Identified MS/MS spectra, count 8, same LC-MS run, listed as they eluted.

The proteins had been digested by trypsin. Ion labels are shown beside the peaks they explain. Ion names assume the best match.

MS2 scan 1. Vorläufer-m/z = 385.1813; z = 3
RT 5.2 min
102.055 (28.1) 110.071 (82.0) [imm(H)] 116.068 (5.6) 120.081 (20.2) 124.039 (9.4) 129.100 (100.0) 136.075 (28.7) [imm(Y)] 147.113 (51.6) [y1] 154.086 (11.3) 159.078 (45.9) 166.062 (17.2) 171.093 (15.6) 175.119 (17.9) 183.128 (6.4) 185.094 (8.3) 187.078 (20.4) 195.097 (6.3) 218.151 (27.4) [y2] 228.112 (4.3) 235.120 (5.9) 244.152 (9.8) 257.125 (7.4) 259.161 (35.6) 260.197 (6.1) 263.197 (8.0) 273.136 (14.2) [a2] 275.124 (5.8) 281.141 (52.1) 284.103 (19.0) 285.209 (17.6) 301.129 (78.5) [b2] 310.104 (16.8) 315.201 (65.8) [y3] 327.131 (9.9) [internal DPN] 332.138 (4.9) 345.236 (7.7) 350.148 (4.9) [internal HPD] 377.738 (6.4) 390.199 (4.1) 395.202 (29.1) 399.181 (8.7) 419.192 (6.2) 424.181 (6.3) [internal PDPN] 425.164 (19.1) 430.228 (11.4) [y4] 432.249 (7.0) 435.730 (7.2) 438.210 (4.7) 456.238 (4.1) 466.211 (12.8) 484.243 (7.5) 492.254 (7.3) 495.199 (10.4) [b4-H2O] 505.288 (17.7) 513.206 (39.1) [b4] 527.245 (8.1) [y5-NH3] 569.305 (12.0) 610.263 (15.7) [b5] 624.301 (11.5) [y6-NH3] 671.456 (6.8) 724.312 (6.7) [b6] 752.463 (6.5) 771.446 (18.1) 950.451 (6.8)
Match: YHPDPNDPAK - near certain
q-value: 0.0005 | Observed mass: 1152.522 Da | Stretches of unproven order: Y1-H2, P3-D4

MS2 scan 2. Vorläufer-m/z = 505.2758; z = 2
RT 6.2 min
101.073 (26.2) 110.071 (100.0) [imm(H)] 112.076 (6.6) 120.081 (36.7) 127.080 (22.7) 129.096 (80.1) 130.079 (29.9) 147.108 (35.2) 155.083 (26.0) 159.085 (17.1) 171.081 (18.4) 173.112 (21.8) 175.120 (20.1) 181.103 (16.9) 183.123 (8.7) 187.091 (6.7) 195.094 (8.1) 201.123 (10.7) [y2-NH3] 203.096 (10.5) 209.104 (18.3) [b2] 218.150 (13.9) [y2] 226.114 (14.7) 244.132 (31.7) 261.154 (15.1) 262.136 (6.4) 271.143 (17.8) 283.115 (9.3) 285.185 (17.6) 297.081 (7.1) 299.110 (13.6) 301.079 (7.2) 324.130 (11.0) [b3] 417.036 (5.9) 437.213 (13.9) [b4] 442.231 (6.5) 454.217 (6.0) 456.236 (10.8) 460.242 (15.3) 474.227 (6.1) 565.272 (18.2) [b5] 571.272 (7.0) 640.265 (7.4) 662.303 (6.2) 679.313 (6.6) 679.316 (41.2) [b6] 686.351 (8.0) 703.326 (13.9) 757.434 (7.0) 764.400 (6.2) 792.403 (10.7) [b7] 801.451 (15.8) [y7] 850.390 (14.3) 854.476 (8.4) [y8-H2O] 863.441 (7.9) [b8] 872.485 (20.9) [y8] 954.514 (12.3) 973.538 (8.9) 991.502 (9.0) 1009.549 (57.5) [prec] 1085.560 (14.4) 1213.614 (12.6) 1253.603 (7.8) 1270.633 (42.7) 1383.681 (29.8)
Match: HADIQNLAK - near certain
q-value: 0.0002 | Observed mass: 1008.537 Da | Stretches of unproven order: none

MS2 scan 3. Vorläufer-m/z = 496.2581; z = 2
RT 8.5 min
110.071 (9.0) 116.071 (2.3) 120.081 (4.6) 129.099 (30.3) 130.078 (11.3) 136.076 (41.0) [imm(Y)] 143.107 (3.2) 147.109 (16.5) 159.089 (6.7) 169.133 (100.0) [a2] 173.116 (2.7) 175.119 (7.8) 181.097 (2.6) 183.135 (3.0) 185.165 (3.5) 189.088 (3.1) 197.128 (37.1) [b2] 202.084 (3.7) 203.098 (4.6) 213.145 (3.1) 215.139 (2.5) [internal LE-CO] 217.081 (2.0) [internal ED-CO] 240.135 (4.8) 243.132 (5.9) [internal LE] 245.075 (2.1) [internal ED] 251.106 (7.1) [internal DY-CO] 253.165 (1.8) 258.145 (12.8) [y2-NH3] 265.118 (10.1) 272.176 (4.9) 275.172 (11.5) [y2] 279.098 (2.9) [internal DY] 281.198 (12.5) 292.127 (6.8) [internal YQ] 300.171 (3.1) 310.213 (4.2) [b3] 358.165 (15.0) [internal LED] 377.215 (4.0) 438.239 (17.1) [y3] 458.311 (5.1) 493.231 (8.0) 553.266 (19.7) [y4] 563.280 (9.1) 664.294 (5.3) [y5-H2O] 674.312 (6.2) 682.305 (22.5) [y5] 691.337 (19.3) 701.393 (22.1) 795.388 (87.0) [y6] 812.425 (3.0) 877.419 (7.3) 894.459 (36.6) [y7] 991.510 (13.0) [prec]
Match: PVLEDYQK - near certain
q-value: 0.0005 | Observed mass: 990.502 Da | Stretches of unproven order: Q7-K8

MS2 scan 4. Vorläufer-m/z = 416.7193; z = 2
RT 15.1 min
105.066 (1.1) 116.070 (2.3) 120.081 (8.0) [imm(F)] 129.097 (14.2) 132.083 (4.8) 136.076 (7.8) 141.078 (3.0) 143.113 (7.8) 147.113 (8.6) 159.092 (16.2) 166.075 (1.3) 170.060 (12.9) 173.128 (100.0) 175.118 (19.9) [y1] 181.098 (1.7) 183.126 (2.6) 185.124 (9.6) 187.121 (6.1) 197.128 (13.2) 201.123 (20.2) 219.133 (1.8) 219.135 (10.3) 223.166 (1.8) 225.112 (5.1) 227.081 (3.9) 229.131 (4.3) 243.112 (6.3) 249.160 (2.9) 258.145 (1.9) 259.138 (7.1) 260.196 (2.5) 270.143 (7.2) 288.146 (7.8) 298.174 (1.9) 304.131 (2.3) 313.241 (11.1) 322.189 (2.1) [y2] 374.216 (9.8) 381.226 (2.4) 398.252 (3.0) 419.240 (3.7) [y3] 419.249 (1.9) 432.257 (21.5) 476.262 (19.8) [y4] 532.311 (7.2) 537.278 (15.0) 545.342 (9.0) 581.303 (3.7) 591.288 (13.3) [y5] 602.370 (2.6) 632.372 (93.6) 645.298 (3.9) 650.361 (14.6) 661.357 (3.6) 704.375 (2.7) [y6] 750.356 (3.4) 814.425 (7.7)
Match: QLDGPFR - very likely
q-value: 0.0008 | Observed mass: 831.424 Da | Stretches of unproven order: none

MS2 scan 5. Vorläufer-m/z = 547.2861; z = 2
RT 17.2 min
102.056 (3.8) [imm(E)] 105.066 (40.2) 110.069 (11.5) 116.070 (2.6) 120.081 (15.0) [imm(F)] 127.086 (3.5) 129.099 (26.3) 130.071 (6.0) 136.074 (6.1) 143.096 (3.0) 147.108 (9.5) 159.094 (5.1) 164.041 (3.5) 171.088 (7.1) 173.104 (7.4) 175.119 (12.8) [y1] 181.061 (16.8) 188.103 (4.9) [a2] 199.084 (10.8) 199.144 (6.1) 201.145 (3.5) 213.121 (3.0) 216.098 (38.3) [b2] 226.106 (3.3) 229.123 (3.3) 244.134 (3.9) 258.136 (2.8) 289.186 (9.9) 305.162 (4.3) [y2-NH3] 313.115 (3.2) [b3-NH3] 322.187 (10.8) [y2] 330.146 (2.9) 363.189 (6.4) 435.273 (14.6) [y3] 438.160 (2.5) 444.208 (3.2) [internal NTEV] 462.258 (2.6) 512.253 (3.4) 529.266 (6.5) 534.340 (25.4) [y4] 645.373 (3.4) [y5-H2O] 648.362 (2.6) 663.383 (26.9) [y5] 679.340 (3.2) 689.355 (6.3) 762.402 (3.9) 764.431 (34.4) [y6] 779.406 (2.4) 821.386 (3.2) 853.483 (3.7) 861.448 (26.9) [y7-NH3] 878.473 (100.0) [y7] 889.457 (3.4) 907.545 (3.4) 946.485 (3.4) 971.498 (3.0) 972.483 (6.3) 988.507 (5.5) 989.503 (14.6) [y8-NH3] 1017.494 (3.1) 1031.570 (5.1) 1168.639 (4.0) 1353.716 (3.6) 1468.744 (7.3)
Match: SQNTEVIFR - near certain
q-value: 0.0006 | Observed mass: 1092.558 Da | Stretches of unproven order: S1-Q2

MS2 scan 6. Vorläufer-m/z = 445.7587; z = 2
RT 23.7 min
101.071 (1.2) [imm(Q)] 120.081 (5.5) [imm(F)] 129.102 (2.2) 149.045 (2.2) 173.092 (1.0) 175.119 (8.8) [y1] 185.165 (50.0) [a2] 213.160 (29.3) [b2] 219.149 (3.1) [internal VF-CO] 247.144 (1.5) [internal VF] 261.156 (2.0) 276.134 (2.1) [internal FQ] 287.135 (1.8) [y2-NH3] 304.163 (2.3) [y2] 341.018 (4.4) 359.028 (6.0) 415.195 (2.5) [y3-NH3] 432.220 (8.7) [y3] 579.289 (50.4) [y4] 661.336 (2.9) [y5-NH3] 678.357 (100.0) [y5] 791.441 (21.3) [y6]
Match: VLVFQER - near certain
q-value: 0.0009 | Observed mass: 889.503 Da | Stretches of unproven order: none

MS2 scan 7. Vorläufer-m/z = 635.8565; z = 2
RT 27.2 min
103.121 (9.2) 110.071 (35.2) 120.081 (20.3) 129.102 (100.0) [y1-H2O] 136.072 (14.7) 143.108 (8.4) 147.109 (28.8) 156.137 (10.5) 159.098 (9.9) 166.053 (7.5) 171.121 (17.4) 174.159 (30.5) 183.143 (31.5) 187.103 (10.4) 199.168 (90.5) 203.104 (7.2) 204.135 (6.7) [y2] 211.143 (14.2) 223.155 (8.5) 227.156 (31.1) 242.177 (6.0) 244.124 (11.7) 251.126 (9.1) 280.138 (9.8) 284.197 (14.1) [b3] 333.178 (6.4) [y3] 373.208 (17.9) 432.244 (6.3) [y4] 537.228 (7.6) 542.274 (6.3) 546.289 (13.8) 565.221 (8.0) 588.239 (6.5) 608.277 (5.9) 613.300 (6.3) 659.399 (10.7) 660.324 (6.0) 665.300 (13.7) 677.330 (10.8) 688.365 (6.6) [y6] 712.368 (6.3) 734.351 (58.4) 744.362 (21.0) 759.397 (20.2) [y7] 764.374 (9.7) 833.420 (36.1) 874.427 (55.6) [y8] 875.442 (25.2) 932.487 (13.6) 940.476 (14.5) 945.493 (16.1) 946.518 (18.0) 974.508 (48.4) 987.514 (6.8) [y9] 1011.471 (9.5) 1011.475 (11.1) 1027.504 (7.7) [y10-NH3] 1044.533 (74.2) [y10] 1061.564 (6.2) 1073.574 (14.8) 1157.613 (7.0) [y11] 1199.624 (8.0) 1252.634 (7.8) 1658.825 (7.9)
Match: IIGLDAQQVEGK - near certain
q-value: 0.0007 | Observed mass: 1269.698 Da | Stretches of unproven order: G11-K12

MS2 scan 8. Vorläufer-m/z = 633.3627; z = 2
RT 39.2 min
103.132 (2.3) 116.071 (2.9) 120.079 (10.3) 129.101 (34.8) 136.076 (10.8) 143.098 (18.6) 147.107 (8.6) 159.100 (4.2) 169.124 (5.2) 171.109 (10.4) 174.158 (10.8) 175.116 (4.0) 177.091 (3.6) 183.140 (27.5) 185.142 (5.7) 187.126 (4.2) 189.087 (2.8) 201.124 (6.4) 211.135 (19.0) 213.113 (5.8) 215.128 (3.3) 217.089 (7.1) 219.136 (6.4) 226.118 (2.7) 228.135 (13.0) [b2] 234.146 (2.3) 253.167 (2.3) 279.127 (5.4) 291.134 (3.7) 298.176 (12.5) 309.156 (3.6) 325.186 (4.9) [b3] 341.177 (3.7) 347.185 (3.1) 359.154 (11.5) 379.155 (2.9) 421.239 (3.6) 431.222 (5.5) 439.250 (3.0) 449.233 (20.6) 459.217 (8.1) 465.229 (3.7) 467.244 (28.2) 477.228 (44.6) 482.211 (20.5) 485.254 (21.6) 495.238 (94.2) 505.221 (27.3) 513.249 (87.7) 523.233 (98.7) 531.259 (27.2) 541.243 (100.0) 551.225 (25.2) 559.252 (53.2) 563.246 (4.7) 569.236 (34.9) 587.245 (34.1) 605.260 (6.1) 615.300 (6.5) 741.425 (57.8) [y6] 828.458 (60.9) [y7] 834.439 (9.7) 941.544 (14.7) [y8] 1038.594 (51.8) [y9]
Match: LNPLSPEIINR - near certain
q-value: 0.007 | Observed mass: 1264.711 Da | Stretches of unproven order: L1-N2, P6-R11